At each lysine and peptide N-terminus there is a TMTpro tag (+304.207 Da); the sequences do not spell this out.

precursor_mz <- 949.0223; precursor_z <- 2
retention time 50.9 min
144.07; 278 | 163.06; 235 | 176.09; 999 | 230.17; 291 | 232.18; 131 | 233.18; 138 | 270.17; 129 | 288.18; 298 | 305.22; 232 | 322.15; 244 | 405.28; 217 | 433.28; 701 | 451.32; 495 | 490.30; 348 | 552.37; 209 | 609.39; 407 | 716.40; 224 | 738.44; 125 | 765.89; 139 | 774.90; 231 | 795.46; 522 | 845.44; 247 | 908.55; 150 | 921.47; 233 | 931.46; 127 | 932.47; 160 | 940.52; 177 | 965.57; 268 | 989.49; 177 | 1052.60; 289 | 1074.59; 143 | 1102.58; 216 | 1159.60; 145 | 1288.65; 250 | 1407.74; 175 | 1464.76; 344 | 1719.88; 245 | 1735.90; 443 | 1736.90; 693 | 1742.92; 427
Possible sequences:
  QGPEESGLGEGTK (99%)
Elemental formula: C68[13C]14H135N17[15N]4O29 | Precursor mass error: +11.3 ppm | Explained intensity: 54% | Bonds covered: 11 of 12 | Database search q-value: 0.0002 | Protein: Unconventional myosin-XVIIIa (Myo18a, Q9JMH9) | Taxon: Mus musculus | Measured neutral mass: 1896.030 Da | Stretches of unproven order: P3-E4
Fragment matches: {"y1": 451.32, "y2": 552.37, "y3": 609.39, "y4": 738.44, "y5": 795.46, "y6": 908.55, "y7": 965.57, "y8": 1052.60, "y11": 1407.74, "y12": 1464.76, "b1": 433.28, "b2": 490.30, "b4": 716.40, "b5": 845.44, "b6": 932.47, "b7": 989.49, "b8": 1102.58, "b9": 1159.60, "b10": 1288.65, "a1": 405.28, "a8": 1074.59, "precursor-NH3^2": 940.52, "whole tag": 305.22}

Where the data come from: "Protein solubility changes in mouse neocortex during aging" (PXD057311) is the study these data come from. In terms of species, the sample is from Mus musculus. Neocortex tissue fractions run on short gels, in-gel trypsin digestion, TMT 18-plex labelling, pooling, basic pH reverse phase fractionation, nano C18 LC-MS/MS (90 min gradient) in data-dependent HCD mode on an Orbitrap. Sample details: run type: fraction series; material: neocortex; fraction: basic pH fraction 42. Digestion enzyme: trypsin. Instrument = Orbitrap Exploris 480; fragmentation = HCD.